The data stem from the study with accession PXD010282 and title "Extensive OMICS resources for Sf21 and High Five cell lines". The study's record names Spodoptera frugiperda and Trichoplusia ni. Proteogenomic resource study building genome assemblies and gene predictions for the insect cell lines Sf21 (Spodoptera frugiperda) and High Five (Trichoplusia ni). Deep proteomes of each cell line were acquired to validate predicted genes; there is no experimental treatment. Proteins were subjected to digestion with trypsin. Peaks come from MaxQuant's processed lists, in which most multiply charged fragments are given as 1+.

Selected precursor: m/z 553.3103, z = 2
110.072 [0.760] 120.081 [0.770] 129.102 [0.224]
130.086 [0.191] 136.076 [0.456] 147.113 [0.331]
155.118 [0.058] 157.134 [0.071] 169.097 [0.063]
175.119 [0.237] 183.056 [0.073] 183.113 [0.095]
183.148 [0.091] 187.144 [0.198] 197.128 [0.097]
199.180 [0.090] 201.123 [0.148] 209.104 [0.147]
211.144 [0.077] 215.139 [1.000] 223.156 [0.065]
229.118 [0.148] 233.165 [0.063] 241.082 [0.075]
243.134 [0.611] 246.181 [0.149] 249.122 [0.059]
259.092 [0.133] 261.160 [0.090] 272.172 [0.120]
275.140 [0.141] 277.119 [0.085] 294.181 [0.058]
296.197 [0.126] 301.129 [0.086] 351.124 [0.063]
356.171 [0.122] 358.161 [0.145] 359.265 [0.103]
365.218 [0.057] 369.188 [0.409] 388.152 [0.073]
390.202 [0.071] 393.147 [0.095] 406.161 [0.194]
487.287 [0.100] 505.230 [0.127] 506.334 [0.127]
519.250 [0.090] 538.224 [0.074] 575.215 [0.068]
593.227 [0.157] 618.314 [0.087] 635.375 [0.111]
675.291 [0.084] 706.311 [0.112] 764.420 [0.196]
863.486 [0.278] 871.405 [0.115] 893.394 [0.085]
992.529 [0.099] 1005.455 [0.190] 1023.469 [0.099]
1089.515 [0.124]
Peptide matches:
- LEVEEFLVK: very high
Modified residues: none
Elemental formula: C52H84N10O16
Intensity explained: 44%
Species: Spodoptera frugiperda
Observed mass: 1104.606 Da
Order taken from the database: none
Fragment matches: a2+ 215.14, immonium F 120.08, b2+ 243.13, y1+ 147.11, y7+ 863.49, y1-H2O+ 129.10, y6+ 764.42, int EEF 406.16, y1-NH3+ 130.09, y2+ 246.18, int EVE 358.16, y4+ 506.33, int VEEF 505.23, y5+ 635.38, y3+ 359.27, y8+ 992.53, int EEF-H2O 388.15, int EFL 390.20